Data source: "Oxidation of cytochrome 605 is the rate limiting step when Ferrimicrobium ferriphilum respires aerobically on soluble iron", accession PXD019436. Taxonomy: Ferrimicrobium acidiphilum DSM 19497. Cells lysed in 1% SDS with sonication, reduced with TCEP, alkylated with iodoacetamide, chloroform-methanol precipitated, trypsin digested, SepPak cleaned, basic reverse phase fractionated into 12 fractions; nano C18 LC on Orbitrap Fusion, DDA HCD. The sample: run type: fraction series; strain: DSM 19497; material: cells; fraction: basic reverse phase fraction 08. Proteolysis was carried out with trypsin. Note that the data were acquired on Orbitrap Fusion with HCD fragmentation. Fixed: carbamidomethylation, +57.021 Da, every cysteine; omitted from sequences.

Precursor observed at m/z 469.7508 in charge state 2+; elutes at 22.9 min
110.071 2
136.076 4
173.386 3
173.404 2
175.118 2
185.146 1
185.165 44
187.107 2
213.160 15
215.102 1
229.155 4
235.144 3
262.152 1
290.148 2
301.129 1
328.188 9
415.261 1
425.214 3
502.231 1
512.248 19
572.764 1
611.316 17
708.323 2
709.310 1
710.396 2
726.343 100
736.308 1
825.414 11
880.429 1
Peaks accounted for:
- 175.12: y(1) +R
- 262.15: y(2) +S
- 425.21: y(3) +Y
- 512.25: y(4) +S
- 611.32: y(5) +V
- 726.34: y(6) +D
- 825.41: y(7) +V
- 213.16: b(2) +LV
- 328.19: b(3) +D
- 709.31: y(6)-NH3
- 185.17: a(2)
- 187.11: internal VS
- 215.10: internal VD
- 136.08: Y immonium
Match: LVDVSYSR
Probability correct: 0.99
Modifications: none
Elemental formula: C41H67N11O14
Calculated mass: 937.4869 Da
Precursor error: +0.2 ppm
Cleavages seen: 7 of 7
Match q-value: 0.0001
Neutral mass: 937.487 Da
Residues the ladder does not order: none